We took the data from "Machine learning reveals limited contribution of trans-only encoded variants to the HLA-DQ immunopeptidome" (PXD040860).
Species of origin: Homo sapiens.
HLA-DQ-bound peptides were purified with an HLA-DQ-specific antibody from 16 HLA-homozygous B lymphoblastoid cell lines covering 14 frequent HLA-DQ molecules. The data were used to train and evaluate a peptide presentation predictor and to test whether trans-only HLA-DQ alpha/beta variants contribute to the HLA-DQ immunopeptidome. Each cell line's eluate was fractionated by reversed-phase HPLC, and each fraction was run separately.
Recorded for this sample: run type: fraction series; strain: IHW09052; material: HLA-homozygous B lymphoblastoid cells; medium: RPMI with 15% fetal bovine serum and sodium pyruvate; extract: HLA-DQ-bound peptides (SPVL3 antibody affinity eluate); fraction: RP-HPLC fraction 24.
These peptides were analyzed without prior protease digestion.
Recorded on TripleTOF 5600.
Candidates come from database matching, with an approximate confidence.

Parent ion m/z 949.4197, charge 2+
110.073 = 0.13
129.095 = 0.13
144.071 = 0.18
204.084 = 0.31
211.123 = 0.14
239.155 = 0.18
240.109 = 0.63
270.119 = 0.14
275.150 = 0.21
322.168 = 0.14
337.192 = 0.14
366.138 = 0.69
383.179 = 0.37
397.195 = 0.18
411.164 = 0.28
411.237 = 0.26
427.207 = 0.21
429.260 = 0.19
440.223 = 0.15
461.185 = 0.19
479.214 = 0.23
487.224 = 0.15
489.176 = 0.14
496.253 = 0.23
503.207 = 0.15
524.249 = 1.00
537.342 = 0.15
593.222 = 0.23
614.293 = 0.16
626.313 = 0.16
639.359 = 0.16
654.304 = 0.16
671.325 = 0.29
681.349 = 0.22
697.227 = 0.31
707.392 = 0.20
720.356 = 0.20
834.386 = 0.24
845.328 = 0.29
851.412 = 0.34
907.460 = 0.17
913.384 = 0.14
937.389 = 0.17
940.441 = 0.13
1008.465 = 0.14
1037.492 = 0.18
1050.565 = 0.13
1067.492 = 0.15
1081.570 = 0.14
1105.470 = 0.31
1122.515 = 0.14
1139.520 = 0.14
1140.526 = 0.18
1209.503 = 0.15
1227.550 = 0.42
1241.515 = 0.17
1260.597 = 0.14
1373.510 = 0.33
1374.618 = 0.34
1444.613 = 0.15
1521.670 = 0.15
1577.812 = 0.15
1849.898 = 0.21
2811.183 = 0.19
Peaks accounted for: 270.119 is y2, 720.356 is y6, 1037.492 is y9, 1227.550 is y11, 1374.618 is y12, 411.164 is b4, 524.249 is b5, 671.325 is b6, 1444.613 is b13, 1209.503 is y11-H2O, 654.304 is b6-NH3, 496.253 is a5, 940.441 is parent-H2O²⁺, 110.073 is Imm-H
Suggested sequence: [Gln->pyro-Glu]-QQGNIFSCSVMHEALHN
Conf.: 90%
Alternatives: none
Theoretical neutral mass: 1896.8247 Da
Explained intensity: 26%
From protein: Immunoglobulin heavy constant gamma 3 (IGHG3, P01860)
Protein positions: 348-364
Residues whose order the peaks leave open: Q1-N4, S7-C8, S9-M11, H12-E13, A14-L15, H16-N17